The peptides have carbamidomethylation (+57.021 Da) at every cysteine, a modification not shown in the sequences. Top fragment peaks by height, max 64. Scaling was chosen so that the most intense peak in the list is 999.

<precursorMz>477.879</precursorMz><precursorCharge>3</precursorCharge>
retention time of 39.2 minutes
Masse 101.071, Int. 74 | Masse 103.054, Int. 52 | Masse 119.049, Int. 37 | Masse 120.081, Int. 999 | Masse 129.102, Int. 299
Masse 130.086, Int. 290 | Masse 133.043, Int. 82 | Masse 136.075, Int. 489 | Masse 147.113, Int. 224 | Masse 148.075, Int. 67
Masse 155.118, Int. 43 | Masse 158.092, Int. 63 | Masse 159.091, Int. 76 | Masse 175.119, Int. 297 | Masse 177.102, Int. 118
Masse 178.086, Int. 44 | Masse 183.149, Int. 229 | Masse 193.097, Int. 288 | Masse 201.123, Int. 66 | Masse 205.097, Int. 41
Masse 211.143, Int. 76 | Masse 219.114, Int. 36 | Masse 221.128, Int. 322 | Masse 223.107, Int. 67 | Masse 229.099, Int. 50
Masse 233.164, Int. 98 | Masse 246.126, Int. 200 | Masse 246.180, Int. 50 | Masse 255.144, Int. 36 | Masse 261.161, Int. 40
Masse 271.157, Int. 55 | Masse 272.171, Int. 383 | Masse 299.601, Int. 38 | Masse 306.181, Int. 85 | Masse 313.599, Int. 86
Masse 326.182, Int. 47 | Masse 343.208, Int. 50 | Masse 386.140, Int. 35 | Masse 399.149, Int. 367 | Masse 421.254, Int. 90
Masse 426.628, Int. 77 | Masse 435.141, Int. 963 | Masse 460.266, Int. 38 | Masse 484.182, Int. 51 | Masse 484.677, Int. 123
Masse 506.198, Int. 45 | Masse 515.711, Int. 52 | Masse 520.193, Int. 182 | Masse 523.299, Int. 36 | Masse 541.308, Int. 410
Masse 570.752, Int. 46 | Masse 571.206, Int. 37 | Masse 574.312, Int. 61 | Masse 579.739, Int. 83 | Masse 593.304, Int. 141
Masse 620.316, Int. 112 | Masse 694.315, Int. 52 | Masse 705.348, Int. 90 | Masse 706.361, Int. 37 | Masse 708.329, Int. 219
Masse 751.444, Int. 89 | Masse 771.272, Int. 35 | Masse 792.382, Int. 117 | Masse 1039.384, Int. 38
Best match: CLAENAGDVAFVK and a calcium ion in place of two protons (+37.947 Da), position not fixed by the fragments
Confidence: 0.35
Other candidates: anything else (prob. 0.65)
What each peak is:
- immonium F, 120.081
- y_1-H2O, 129.102
- y_1-NH3, 130.086
- y_1, 147.113
- a_2, 246.126
- a_1, 133.043
- y_2, 246.180
- y_11-H2O 2+, 570.752
- b_10, 1039.384

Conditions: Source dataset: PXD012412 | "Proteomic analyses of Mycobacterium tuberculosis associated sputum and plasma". Organisms in this study: Mycobacterium tuberculosis and Homo sapiens. Recorded for this sample: extract: FASP tryptic digest. The peptides come from proteins digested with trypsin. MS2 spectra: HCD, acquired on Q Exactive.